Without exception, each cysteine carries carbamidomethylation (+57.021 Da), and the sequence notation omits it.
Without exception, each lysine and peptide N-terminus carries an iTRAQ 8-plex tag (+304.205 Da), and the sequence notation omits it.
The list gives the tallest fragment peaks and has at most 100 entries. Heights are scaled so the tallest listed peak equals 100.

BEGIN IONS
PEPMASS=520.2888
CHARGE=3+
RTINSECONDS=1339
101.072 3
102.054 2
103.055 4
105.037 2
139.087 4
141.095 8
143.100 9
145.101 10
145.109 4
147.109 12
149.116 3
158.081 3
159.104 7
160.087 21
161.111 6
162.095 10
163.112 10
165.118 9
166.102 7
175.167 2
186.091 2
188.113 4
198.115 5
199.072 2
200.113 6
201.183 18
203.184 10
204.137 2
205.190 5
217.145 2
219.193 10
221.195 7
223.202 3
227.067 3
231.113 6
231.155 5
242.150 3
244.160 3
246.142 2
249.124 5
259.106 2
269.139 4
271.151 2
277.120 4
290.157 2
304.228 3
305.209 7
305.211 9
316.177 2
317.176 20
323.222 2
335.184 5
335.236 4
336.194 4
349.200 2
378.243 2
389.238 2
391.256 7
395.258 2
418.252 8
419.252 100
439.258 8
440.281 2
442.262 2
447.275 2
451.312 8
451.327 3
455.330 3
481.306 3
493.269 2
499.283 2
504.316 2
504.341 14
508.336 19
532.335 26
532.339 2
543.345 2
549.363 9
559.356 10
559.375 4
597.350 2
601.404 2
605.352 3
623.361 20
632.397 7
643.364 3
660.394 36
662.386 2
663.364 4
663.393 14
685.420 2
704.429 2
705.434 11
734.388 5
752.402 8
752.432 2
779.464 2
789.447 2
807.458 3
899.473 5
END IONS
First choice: NLQFEDGK - 0.99
Error: -10.7 ppm | Bond coverage: 7 of 7 | Protein match: Mitochondrial 10-formyltetrahydrofolate dehydrogenase (Aldh1l2, Q8K009) | Position in protein: 312-319 | Residues the ladder does not order: none
Peak annotations:
451.312 → y_1
508.336 → y_2
623.361 → y_3
752.402 → y_4
899.473 → y_5
419.252 → b_1
532.339 → b_2
660.394 → b_3
807.458 → b_4
605.352 → y_3-H2O
734.388 → y_4-H2O
643.364 → b_3-NH3
789.447 → b_4-H2O
391.256 → a_1
504.341 → a_2
632.397 → a_3
779.464 → a_4
102.054 → imm(E)
305.209 → cleaved tag

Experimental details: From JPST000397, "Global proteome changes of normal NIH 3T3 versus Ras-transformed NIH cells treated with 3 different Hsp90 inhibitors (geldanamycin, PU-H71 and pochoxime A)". In terms of species, the sample is from Mus musculus. The sample: material: cultured fibroblast cells; time: 24 h treatment; medium: DMEM with 10% fetal bovine serum; mixed in run: normal NIH-3T3 and Ras-transformed NIH-3T3 cells treated with vehicle (DMSO), geldanamycin, PU-H71 or pochoxime A. Digestion of the proteins employed trypsin. The experiment used TripleTOF 5600 as its mass spectrometer.